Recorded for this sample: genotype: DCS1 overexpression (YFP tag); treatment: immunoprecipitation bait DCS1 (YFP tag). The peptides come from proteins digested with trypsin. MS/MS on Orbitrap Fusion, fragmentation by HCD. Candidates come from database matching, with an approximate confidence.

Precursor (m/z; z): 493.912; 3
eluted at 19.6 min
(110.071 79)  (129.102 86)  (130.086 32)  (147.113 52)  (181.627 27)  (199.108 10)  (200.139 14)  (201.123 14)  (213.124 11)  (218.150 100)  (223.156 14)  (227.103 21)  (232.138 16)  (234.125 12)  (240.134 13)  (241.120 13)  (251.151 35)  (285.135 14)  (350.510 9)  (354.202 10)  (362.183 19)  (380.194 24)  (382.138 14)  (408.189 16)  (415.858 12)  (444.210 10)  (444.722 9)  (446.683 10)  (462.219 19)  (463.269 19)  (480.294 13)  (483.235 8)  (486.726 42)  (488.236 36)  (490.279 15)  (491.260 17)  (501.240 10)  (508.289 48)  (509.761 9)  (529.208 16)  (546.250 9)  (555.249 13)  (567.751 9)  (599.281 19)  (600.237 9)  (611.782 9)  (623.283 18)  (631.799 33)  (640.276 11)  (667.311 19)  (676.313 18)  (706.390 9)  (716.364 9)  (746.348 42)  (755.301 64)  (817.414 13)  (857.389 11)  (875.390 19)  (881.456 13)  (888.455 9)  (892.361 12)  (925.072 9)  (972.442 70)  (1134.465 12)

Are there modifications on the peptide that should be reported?
No, there is none to report.

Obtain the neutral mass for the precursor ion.
Neutral mass: 1478.714 Da; formula: (m/z − 1.00728) × 3.

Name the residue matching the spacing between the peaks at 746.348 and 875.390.
Subtraction gives 129.042, which matches the residue mass of glutamate (E) (129.043).

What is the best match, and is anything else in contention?
KELHPEFHEDAK
Match confidence: confident, 99%

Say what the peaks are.
| m/z | ion |
|---|---|
| 218.15 | y(2) |
| 129.10 | y(1)-H2O |
| 110.07 | immonium H |
| 972.44 | y(8) |
| 755.30 | PEFHED internal |
| 147.11 | y(1) |
| 508.29 | b(4) |
| 746.35 | y(6) |
| 486.73 | y(8)^2 |
| 488.24 | precursor-NH3^3 |
| 251.15 | LH internal |
| 631.80 | b(10)^2 |
| 130.09 | y(1)-NH3 |
| 380.19 | ELH internal |
| 227.10 | PE internal |
| 599.28 | y(5) |
| 667.31 | b(11)^2 |
| 462.22 | y(4) |
| 362.18 | ELH-H2O internal |
| 875.39 | y(7) |
| 623.28 | b(10)-NH3^2 |
| 676.31 | y(11)^2 |
| 491.26 | b(4)-NH3 |
| 529.21 | FHED internal |
| 490.28 | b(4)-H2O |
| 201.12 | y(2)-NH3 |
| 382.14 | HED internal |
| 285.14 | FH internal |
| 200.14 | y(2)-H2O |
| 223.16 | LH-CO internal |
| 480.29 | a(4) |
| 240.13 | b(2)-H2O |
| 881.46 | b(7) |
| 555.25 | y(9)^2 |
| 241.12 | b(2)-NH3 |
| 640.28 | PEFHE internal |
| 857.39 | y(7)-H2O |
| 444.21 | y(4)-H2O |
| 354.20 | b(3)-NH3 |
| 199.11 | PE-CO internal |
| 501.24 | b(8)-NH3^2 |
| 716.36 | b(6)-H2O |
| 546.25 | y(9)-H2O^2 |
| 509.76 | b(8)^2 |

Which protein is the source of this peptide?
Large ribosomal subunit protein bL31c (RPL31, Q9FWS4), residues 51 to 62.

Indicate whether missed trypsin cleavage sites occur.
1 left uncut: after K1.

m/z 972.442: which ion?
m/z 972.442 corresponds to y(8), i.e. the last 8 residues (PEFHEDAK), charge 1+.

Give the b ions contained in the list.
b4, b7, b8, b10 and b11.